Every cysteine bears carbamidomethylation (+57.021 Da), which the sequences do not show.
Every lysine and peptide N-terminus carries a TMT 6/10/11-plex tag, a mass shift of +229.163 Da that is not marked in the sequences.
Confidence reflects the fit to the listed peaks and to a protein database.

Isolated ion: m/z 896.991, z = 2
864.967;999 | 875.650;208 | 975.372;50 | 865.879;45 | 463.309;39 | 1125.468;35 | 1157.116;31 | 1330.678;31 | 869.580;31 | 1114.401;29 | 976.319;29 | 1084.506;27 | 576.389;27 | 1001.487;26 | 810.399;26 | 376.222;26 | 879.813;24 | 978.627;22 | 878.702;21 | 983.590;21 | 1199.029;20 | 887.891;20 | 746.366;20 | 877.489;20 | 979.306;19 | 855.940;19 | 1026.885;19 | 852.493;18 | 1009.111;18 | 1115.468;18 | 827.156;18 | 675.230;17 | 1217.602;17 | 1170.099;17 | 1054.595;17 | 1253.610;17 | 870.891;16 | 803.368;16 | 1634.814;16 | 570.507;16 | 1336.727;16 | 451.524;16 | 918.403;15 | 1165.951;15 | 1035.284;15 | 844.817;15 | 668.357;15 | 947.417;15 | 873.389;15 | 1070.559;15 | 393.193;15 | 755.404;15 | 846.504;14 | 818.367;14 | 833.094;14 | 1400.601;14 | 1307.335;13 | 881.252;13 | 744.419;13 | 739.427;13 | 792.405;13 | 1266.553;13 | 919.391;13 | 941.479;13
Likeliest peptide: YM[Oxidation]GAAAMYLISK
How sure: probable, 90%
PTMs: oxidation on M2; Elemental formula: C76[13C]8H135N15[15N]2O21S2; Calculated monoisotopic mass: 1791.9669 Da; Intensity explained: 8%; Bond coverage: 5 of 11; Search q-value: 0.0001; Protein: Prostaglandin E synthase 2 (PTGES2, Q9H7Z7); Location: 280-291; Taxon: Homo sapiens; Measured neutral mass: 1791.967 Da; Order not fixed by the main ion series: Y1-A5, Y8-L9, S11-K12
Identified fragments: y2 = 463.309, b10 = 1330.678, y3 = 576.389, b6 = 810.399, y6 = 983.590, b9 = 1217.602, y7 = 1054.595, b6-H2O = 792.405, b7 = 941.479

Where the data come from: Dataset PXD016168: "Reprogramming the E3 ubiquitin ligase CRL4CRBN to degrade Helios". The sample derives from Homo sapiens. Sample details: run type: fraction series; strain: Jurkat; material: cells; health: T-cell acute lymphoblastic leukemia cell line; time: 4 hours; tmt channels: vehicle (DMSO) x3, ALV1 1 µM, ALV2 1 µM; fraction: 6. Digest: trypsin. The instrument was Orbitrap Fusion Lumos, and the fragmentation method was CID.